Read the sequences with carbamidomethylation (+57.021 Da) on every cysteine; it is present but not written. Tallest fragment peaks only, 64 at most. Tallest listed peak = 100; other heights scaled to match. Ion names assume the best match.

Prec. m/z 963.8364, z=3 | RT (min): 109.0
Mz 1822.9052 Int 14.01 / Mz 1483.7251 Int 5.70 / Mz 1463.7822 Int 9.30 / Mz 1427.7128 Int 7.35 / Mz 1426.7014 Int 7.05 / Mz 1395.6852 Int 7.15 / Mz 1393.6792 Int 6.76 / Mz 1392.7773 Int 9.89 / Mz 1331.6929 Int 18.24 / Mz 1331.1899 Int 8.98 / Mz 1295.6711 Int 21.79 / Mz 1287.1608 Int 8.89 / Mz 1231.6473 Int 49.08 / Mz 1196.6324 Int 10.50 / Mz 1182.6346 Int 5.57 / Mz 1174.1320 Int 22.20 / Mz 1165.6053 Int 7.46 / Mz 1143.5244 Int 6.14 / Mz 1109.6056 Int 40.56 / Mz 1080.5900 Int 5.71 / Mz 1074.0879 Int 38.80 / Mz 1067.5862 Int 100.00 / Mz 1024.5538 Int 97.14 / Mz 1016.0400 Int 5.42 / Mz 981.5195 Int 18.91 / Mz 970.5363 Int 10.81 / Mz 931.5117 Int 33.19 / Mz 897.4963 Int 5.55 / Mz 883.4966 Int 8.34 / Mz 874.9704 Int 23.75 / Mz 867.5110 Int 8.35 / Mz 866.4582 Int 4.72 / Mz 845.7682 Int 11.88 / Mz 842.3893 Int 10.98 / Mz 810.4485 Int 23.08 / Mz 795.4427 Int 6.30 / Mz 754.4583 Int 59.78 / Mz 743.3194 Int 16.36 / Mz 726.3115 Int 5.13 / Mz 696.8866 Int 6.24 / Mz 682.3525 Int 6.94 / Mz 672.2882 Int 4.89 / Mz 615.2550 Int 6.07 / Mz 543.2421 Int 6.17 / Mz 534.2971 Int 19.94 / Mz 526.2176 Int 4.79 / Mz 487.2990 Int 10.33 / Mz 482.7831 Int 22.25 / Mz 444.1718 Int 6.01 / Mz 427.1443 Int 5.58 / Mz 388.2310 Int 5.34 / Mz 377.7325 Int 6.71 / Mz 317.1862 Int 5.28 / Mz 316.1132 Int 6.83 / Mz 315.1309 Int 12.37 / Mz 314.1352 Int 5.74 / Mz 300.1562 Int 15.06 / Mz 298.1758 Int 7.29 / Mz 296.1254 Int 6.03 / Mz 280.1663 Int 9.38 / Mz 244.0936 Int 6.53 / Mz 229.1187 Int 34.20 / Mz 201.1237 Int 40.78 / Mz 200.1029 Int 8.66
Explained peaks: 388.2310 [y4+]; 487.2990 [y5+]; 754.4583 [y8+]; 377.7325 [y8++]; 883.4966 [y9+]; 970.5363 [y10+]; 1067.5862 [y11+]; 534.2971 [y11++]; 1196.6324 [y12+]; 1463.7822 [y15+]; 810.4485 [y16++]; 874.9704 [y17++]; 931.5117 [y18++]; 1024.5538 [y19++]; 1074.0879 [y20++]; 1109.6056 [y21++]; 1174.1320 [y22++]; 1231.6473 [y23++]; 1295.6711 [y24++]; 1331.1899 [y25++]; 229.1187 [b2+]; 300.1562 [b3+]; 543.2421 [b5+]; 672.2882 [b6+]; 743.3194 [b7+]; 842.3893 [b8+]; 1426.7014 [b12+]; 1483.7251 [b13+]; 1822.9052 [b16+]; 1287.1608 [b24++]; 1016.0400 [y19-NH3++]; 1165.6053 [y22-NH3++]; 526.2176 [b5-NH3+]; 201.1237 [a2+]; 200.1029 [internal AQ]; 244.0936 [internal QD]; 296.1254 [internal EPS-H2O]; 314.1352 [internal EPS]; 315.1309 [internal AQD]; 316.1132 [internal DEA]; 444.1718 [internal AQDE]; 1331.6929 [y25++ iso1]; 1427.7128 [b12+ iso1]
Best match: DLAQDEAVWLERGPLEPSEPAVVAAAR (very high, 99%)
Modifications: none; Elemental formula: C127H201N35O42; Theoretical neutral mass: 2888.4668 Da; Mass error: +7.1 ppm; Bonds covered: 20 of 26; Taxon: Homo sapiens; Order not shown by the fragments: D1-L2, P14-L15, P20-V22, A25-R27

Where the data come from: The sample was obtained from Homo sapiens. The sample: treatment: SP1 motif DNA; method: label-free; reduction/alkylation: DTT and iodoacetamide. The proteins underwent trypsin digestion. Fragmented using HCD.